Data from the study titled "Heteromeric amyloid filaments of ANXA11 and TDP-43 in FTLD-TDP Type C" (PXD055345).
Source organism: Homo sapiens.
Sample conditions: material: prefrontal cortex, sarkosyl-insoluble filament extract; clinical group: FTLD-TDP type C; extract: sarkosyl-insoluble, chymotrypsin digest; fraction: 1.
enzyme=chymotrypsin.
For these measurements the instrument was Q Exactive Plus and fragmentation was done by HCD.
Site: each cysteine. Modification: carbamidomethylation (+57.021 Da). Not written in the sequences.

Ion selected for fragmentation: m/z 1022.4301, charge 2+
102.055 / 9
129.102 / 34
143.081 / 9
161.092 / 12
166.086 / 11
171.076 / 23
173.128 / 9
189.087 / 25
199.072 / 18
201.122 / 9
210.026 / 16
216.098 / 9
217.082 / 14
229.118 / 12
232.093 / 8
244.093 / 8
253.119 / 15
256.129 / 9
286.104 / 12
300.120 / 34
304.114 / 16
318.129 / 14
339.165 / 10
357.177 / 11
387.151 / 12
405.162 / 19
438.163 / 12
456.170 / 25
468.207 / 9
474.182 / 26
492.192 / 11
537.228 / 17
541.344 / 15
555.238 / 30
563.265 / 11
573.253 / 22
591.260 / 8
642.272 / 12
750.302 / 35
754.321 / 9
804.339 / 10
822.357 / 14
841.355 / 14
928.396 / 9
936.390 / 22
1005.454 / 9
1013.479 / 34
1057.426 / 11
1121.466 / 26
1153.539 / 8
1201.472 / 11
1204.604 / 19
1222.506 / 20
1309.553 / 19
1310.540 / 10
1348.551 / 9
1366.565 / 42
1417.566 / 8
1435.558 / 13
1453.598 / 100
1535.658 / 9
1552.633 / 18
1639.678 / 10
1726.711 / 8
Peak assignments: y1 +F at 166.086, y2 +S at 253.119, y7 at 750.302, y8 +W at 936.390, y10 +GQ at 1121.466, y11 +T at 1222.506, y12 +S at 1309.553, y13 +G at 1366.565, y14 +S at 1453.598, y16 +SV at 1639.678, y17 +S at 1726.711, y18++ +E at 928.396, b2 +TS at 189.087, b3 +E at 318.129, b4 +S at 405.162, b5 +S at 492.192, b6 +V at 591.260, b9 +SGS at 822.357, y13-H2O at 1348.551, y15-NH3 at 1535.658, b2-H2O at 171.076, b3-H2O at 300.120, b4-H2O at 387.151, b5-H2O at 474.182, b6-H2O at 573.253, b9-H2O at 804.339, a2 at 161.092, a6 at 563.265, internal SE-H2O at 199.072, internal SE at 217.082, internal SGS at 232.093, internal SES-H2O at 286.104, internal SES at 304.114, imm. E at 102.055
Best candidate: TSESSVSGSTGQWHSESGSF
Assignment confidence: very high, 99%
Calculated monoisotopic mass: 2042.8454 Da | Mass error: +0.1 ppm | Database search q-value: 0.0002 | From protein: Fibrinogen alpha chain (FGA, P02671) | Position in protein: 374-393 | Protein's organism: Homo sapiens | Neutral mass: 2042.846 Da | Stretches of unproven order: T1-S2, G11-Q12, H14-G18